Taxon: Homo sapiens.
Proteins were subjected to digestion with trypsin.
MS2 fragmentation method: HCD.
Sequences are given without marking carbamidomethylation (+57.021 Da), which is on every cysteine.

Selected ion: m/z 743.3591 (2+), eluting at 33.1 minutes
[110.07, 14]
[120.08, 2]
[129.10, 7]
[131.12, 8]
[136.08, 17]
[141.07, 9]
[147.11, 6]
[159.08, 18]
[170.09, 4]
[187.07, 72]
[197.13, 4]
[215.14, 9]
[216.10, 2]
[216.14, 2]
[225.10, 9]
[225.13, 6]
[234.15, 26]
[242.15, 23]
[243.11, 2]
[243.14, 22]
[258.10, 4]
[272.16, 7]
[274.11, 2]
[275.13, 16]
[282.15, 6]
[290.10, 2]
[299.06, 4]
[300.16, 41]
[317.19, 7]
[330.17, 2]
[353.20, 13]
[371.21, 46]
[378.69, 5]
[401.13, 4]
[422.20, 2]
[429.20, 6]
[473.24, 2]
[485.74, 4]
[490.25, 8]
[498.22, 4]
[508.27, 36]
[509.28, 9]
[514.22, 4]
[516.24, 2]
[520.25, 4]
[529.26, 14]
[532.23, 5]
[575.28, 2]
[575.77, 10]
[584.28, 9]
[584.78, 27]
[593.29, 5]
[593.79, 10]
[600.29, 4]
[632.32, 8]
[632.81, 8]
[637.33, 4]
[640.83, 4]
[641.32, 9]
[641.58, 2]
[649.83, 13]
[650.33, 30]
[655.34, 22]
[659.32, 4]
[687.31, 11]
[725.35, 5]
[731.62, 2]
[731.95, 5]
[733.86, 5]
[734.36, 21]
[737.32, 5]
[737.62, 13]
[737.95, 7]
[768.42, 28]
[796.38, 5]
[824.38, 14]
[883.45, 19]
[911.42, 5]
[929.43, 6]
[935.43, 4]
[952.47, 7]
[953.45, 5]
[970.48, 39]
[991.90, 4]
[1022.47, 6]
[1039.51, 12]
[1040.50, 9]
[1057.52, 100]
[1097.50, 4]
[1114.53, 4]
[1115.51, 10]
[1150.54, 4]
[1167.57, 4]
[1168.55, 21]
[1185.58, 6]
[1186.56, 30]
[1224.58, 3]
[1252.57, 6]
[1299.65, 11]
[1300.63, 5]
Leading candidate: GELQ(deam)SSDLFHHSK (confident)
Calculated mass: 1484.6896 Da
Cleavages seen: 11 of 12
Source protein: Procollagen-lysine,2-oxoglutarate 5-dioxygenase 1 (PLOD1, Q02809)
Protein's organism: Homo sapiens
Measured neutral mass: 1484.704 Da
Order not shown by the fragments: G1-E2
Assignments: y1 at 147.11, y2 at 234.15, y3 at 371.21, y4 at 508.27, y5 at 655.34, y6 at 768.42, y7 at 883.45, y8 at 970.48, y8(2+) at 485.74, y9 at 1057.52, y9(2+) at 529.26, y10 at 1186.56, y10(2+) at 593.79, y11 at 1299.65, y11(2+) at 650.33, b2 at 187.07, b3 at 300.16, b4 at 429.20, b5 at 516.24, b10 at 1115.51, b11 at 1252.57, y1-18 at 129.10, y2-18 at 216.14, y3-18 at 353.20, y4-18 at 490.25, y5-18 at 637.33, y8-18 at 952.47, y8-17 at 953.45, y9-18 at 1039.51, y9-17 at 1040.50, y9-18(2+) at 520.25, y10-18 at 1168.55, y10-18(2+) at 584.78, y11-18(2+) at 641.32, b3-18 at 282.15, b5-18 at 498.22, b10-18 at 1097.50, a2 at 159.08, a3 at 272.16, a11 at 1224.58, precursor-18(2+) at 734.36, int EL-28 at 215.14, int HS at 225.10, int EL-18 at 225.13, int EL at 243.14, int HH at 275.13, int SSD at 290.10, int LQ(deam)S at 330.17, int FHH at 422.20, immonium H at 110.07, immonium F at 120.08